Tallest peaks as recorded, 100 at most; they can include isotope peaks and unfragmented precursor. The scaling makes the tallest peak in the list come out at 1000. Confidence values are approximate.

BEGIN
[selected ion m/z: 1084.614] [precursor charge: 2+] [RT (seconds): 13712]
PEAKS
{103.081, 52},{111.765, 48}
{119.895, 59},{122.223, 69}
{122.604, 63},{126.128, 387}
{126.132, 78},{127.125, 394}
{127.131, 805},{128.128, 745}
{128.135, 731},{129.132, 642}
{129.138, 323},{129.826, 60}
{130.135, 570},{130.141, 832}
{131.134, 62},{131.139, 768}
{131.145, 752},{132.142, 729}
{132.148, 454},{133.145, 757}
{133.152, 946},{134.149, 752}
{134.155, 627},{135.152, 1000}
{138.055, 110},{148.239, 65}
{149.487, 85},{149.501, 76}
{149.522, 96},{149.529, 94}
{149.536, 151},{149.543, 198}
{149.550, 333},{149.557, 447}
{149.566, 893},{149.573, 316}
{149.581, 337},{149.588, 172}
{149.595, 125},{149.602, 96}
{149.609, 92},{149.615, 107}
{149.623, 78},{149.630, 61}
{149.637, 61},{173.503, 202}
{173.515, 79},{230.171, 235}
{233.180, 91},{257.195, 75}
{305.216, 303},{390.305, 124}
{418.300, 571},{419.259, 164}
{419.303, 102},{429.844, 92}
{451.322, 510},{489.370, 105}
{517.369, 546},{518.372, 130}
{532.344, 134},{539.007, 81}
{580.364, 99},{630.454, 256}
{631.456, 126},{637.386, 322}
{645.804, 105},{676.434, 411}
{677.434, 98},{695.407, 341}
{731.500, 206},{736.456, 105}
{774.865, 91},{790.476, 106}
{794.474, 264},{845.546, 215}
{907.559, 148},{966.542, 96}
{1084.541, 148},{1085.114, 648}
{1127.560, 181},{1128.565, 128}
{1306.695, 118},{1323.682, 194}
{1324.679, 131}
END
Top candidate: [TMTpro]-NIYVLQDLDNPGAK[TMTpro] (confidence 95%)
Modifications: a TMTpro tag on the N-terminus and a TMTpro tag on K14 | Elemental formula: C85[13C]14H160N20[15N]4O29 | Intensity explained: 60% | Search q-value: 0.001 | Protein: X-ray repair cross-complementing protein 6 (Xrcc6, P23475) | Protein positions: 99-112 | Organism: Mus musculus | Order not shown by the fragments: Q6-D9, P11-A13
Fragment matches: 135.152 is reporter ion, 133.152 is reporter ion, 130.141 is reporter ion, 127.131 is reporter ion, 131.139 is reporter ion, 133.145 is reporter ion, 134.149 is reporter ion, 131.145 is reporter ion, 128.128 is reporter ion, 128.135 is reporter ion, 132.142 is reporter ion, 129.132 is reporter ion, 134.155 is reporter ion, 130.135 is reporter ion, 451.322 is y1, 132.148 is reporter ion, 676.434 is y4, 127.125 is reporter ion, 126.128 is reporter ion, 695.407 is b3, 129.138 is reporter ion, 305.216 is tag ion, 794.474 is b4, 419.259 is b1, 907.559 is b5, 532.344 is b2, 790.476 is y5, 677.434 is y4 13C, 126.132 is reporter ion, 131.134 is reporter ion

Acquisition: Species: Mus musculus. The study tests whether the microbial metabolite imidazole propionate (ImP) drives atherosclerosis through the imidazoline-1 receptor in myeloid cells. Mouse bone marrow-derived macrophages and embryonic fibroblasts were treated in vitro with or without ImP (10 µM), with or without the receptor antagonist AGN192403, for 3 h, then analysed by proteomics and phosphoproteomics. Enzymatic digestion was performed using trypsin. MS/MS on Orbitrap Fusion, fragmentation by HCD.